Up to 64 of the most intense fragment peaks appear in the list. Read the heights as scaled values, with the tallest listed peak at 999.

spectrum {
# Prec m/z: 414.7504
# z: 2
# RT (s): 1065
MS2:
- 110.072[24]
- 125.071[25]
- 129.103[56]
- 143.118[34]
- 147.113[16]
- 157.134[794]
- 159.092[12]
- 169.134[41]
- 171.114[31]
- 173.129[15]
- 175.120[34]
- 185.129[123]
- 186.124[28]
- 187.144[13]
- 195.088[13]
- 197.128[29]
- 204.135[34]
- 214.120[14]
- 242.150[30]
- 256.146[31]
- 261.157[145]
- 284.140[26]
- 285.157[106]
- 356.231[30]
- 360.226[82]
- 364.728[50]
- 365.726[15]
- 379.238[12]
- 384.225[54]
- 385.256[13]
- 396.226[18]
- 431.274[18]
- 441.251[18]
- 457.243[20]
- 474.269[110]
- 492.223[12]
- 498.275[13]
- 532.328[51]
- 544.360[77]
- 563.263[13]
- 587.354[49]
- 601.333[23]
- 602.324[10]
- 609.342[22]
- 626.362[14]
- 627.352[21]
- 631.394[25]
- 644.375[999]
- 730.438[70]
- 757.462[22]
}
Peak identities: 147.113 [y1 +K]; 204.135 [y2 +G]; 261.157 [y3 +G]; 360.226 [y4 +V]; 474.269 [y5 +N]; 587.354 [y6 +L]; 644.375 [y7 +G]; 757.462 [y8 +I]; 185.129 [b2 +AI]; 242.150 [b3 +G]; 129.103 [y1-H2O]; 186.124 [y2-H2O]; 457.243 [y5-NH3]; 627.352 [y7-NH3]; 157.134 [a2]; 143.118 [internal IG-CO]; 171.114 [internal IG]; 214.120 [internal NV]; 285.157 [internal GLN]; 384.225 [internal GLNV]
Ranked matches: {"AIGLNVGGK": "90%"}
Theoretical neutral mass: 827.4865 Da; Precursor mass error: -0.3 ppm; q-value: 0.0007; Measured neutral mass: 827.486 Da

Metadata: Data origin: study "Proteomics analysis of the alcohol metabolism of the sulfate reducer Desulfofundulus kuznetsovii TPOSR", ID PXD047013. The sample material stems from Desulfofundulus sp. TPOSR. Recorded for this sample: strain: TPOSR (DSM 110707); genome: GCF_011393055.1; material: cells; treatment: lactate (20 mM) as electron donor; time: mid-exponential phase. The peptides come from proteins digested with trypsin. Tandem mass spectra were obtained on Orbitrap Exploris 480 by means of HCD fragmentation.